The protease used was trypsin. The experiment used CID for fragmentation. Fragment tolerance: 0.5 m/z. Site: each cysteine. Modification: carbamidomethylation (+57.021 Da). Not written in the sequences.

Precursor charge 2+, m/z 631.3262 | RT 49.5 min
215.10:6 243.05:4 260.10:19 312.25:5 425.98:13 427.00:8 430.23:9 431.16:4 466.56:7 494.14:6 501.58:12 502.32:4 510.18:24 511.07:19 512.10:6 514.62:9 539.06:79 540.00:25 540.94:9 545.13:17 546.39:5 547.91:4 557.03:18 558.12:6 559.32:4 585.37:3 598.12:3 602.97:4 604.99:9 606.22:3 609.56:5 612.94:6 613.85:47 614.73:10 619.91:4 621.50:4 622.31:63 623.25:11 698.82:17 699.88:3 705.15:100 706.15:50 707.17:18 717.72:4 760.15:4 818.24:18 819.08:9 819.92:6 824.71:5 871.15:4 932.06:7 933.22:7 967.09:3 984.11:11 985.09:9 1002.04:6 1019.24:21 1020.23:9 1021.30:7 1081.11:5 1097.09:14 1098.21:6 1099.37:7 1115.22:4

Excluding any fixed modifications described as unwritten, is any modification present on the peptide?
None to report.

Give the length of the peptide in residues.
It contains 11 residues.

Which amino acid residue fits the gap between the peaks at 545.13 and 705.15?
Observed 160.02, residue mass 160.03, matched to cysteine (C) with carbamidomethylation.

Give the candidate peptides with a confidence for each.
ELSNICDGILK
Confidence in the match: 99%

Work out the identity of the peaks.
{"705.15": "y6", "539.06": "b5-H2O", "622.31": "precursor-H2O(2+)", "706.15": "y6 13C", "540.00": "b5-H2O 13C", "510.18": "y9(2+)", "1019.24": "y9", "260.10": "y2", "818.24": "y7", "557.03": "b5", "545.13": "y5", "425.98": "b4-H2O", "430.23": "y4", "1020.23": "y9 13C", "819.08": "y7 13C", "466.56": "y8(2+)", "558.12": "b5 13C", "215.10": "a2", "871.15": "b8-H2O"}

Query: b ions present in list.
b5.

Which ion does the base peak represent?
m/z 705.15 is identified as y6, representing the last 6 residues (CDGILK), charge 1+.